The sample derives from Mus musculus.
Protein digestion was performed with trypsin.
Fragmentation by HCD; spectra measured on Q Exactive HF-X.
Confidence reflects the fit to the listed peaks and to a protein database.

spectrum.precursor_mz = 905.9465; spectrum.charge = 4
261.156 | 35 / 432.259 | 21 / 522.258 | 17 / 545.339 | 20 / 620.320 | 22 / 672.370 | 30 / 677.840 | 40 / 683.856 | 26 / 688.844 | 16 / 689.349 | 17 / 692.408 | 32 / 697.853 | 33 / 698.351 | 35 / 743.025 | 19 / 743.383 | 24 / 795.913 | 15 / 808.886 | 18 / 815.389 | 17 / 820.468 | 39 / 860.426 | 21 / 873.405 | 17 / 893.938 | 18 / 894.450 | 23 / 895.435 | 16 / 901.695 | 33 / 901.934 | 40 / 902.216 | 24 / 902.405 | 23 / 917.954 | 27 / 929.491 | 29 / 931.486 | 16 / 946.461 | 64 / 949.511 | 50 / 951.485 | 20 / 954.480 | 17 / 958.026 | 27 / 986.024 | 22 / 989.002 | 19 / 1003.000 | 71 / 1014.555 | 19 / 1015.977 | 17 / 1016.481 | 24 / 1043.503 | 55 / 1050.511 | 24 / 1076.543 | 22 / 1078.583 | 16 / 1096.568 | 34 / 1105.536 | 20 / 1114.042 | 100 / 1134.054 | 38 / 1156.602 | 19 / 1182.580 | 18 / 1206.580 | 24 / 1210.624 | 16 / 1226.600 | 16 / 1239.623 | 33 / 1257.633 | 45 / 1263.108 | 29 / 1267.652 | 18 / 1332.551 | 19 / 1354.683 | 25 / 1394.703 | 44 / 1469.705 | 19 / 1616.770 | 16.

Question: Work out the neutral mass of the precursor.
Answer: The m/z less the proton mass (1.00728), all multiplied by 4, is 3619.757 Da.

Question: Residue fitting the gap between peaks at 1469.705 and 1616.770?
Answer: Spacing 147.065 -> phenylalanine (F), residue mass 147.068.

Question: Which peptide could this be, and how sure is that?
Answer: STWRFHLDLTHPVEDGIFDSGNFEQFLREK - 0.99

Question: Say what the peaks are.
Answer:
y3: 432.259
b8²⁺: 522.258
y4: 545.339
b10-H2O²⁺: 620.320
y11²⁺: 677.840
b11-H2O²⁺: 688.844
b11-NH3²⁺: 689.349
y5: 692.408
b11²⁺: 697.853
b11²⁺ isotope: 698.351
y19³⁺: 743.025
b13²⁺: 795.913
y13²⁺: 808.886
b6: 815.389
y6: 820.468
b14²⁺: 860.426
y15²⁺: 893.938
p-NH3⁴⁺: 901.695
b15²⁺: 917.954
y7-H2O: 931.486
b16²⁺: 946.461
y7: 949.511
b17²⁺: 1003.000
y17²⁺: 1015.977
y17²⁺ isotope: 1016.481
b8: 1043.503
b18²⁺: 1076.543
y8-H2O: 1078.583
y8: 1096.568
y19-NH3²⁺: 1105.536
y19²⁺: 1114.042
b19²⁺: 1134.054
b9: 1156.602
y20²⁺: 1182.580
y9: 1210.624
b10-H2O: 1239.623
b10: 1257.633
b22²⁺: 1263.108
y10: 1267.652
y11: 1354.683
b11: 1394.703
y12: 1469.705
y13: 1616.770

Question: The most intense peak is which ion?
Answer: The identity of the m/z 1114.042 peak is y19²⁺: the last 19 residues (PVEDGIFDSGNFEQFLREK), charge 2+.

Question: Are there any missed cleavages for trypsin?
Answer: Missed after R4 and R28; count 2.